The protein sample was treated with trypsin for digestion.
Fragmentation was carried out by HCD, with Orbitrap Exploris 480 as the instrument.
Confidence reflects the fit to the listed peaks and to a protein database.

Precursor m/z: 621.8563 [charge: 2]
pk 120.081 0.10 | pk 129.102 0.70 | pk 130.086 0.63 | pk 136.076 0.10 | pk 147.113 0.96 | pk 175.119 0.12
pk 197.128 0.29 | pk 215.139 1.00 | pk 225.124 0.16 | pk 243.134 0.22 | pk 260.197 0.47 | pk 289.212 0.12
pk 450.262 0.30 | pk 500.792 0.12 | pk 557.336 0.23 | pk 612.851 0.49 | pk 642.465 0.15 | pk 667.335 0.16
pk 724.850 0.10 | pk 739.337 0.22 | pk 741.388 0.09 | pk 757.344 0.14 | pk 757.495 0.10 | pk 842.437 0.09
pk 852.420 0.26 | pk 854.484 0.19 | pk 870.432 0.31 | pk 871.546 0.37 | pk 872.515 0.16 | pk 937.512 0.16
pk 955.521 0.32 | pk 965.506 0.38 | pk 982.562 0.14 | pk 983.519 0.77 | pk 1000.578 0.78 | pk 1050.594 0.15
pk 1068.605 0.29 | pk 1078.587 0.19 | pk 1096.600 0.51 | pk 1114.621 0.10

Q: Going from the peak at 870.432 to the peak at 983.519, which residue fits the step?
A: Gap: 113.087 | Match: leucine or isoleucine (L/I) | Residue mass: 113.084

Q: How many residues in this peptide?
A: 10 residues long.

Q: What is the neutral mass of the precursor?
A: In daltons, 1241.698, from (m/z − 1.00728) × 2.

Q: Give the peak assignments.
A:
| m/z | ion |
|---|---|
| 147.113 | y1 |
| 260.197 | y2 |
| 642.465 | y5 |
| 757.495 | y6 |
| 1000.578 | y8 |
| 500.792 | y8++ |
| 557.336 | y9++ |
| 243.134 | b2 |
| 757.344 | b6 |
| 870.432 | b7 |
| 983.519 | b8 |
| 1096.600 | b9 |
| 129.102 | y1-H2O |
| 130.086 | y1-NH3 |
| 982.562 | y8-H2O |
| 225.124 | b2-H2O |
| 739.337 | b6-H2O |
| 852.420 | b7-H2O |
| 965.506 | b8-H2O |
| 1078.587 | b9-H2O |
| 215.139 | a2 |
| 842.437 | a7 |
| 955.521 | a8 |
| 1068.605 | a9 |
| 612.851 | p-H2O++ |

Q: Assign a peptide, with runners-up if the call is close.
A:
- ELENDRLLLK (confidence 99%)

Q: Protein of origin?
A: Lamin-B2 (LMNB2, Q03252), residues 68 to 77.

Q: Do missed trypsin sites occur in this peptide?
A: Yes; the enzyme missed 1, after R6.

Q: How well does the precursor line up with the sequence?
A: Calculation gives m/z 621.8563, hence an error of +0.1 ppm.